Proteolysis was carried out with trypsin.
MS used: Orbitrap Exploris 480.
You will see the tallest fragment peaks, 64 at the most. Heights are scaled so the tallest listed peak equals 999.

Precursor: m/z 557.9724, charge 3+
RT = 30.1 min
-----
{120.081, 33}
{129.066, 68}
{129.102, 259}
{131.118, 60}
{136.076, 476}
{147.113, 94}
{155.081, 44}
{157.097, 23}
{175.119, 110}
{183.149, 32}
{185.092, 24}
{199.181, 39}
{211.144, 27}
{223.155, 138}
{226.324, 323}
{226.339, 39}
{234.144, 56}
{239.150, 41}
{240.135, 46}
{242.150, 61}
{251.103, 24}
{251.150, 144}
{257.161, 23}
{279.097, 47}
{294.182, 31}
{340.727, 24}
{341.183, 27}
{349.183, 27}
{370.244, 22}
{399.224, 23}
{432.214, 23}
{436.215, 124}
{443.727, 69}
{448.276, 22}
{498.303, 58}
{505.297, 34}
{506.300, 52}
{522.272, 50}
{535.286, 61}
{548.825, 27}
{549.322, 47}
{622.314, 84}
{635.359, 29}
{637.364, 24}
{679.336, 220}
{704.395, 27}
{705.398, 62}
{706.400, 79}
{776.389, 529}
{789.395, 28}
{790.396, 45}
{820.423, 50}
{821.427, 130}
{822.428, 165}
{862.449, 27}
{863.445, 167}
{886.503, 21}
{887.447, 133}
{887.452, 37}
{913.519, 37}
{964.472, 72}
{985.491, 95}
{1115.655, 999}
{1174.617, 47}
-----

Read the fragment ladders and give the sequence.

The precursor, m/z 557.9724 with charge state 3+, has neutral mass 1670.895 Da.

y ions read from the C-terminal end; the starting point is water plus a proton (19.018):
y1 175.119: +156.101 = R
y3 349.183: +174.064 = possibly S + S
y4 436.215: +87.032 = S
y5 535.286: +99.071 = V
y6 622.314: +87.028 = S
y7 679.336: +57.022 = G
y8 776.389: +97.053 = P
y10 964.472: +188.083 = perhaps S + T (order unknown)
Subtracting the last y ion from MH+: 707.43 = a stretch that the mass alone does not identify

b ladder, read from the N-terminal end, beginning with a proton (1.007):
b2 242.150: +241.143 = perhaps L/I + Q (order unknown)
b3 370.244: +128.094 = K
b4 498.303: +128.059 = Q

Given the precursor mass, the b ion at 498.303 and the y ion at 964.472 break bonds that are 210.13 apart: perhaps L/I + P (order unknown)

These singly charged ions give only part of the sequence: <gap 241.143>KQ<gap 210.13><gap 188.083>PGSVS<gap 174.064>R.

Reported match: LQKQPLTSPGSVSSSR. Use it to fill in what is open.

LQ weighs 241.143, for the gap of 241.143.
PL weighs 210.137, for the gap of 210.13.
TS weighs 188.080, for the gap of 188.083.
SS weighs 174.064, for the gap of 174.064.
Peptide mass: 1670.895 Da (calculated).

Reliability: 0.99
Annotation: y8 at 776.389, y7 at 679.336, y4 at 436.215, y1 at 175.119, y6 at 622.314, y10 at 964.472, y5 at 535.286, b2 at 242.150, b4 at 498.303, y3 at 349.183, internal PGSV at 341.183, internal PLTS at 399.224, y9²⁺ at 432.214, b3 at 370.244